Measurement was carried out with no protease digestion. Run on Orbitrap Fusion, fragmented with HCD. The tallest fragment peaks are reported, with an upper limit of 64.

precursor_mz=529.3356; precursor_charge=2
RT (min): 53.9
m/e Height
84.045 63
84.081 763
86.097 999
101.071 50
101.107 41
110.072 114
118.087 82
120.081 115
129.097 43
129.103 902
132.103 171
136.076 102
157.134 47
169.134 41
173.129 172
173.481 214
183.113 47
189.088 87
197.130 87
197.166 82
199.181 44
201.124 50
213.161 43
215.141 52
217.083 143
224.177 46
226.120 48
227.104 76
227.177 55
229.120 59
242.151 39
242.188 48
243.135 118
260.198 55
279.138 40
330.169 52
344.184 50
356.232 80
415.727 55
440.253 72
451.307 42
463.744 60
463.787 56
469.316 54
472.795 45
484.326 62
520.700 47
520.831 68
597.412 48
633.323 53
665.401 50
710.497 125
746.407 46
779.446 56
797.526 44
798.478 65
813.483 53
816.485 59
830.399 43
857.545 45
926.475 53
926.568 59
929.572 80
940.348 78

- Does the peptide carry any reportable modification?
  Negative.

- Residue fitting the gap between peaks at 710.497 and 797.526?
  The observed gap, 87.029, agrees with the residue mass of serine (S), 87.032.

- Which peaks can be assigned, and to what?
  - y1 +I, 132.103
- y7, 816.485
- y8 +L, 929.572
- b2 +KL, 242.188
- b3 +N, 356.232
- b4 +K, 484.326
- b5 +I, 597.412
- b6 +I, 710.497
- b7 +S, 797.526
- b8 +E, 926.568
- b8²⁺, 463.787
- y2-H2O, 243.135
- y3-H2O, 330.169
- y7-H2O, 798.478
- b2-H2O, 224.177
- a1, 101.107
- precursor-NH3²⁺, 520.831
- internal LNKI, 469.316
- immonium E-H2O, 84.045
- immonium K-NH3, 84.081
- immonium L/I, 86.097

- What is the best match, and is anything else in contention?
  KLNKIISEI (99%)

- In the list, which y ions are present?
  y1, y7 and y8.

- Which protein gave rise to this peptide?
  Nuclear receptor subfamily 2 group E member 1 (NR2E1, Q9Y466), residues 257 to 265.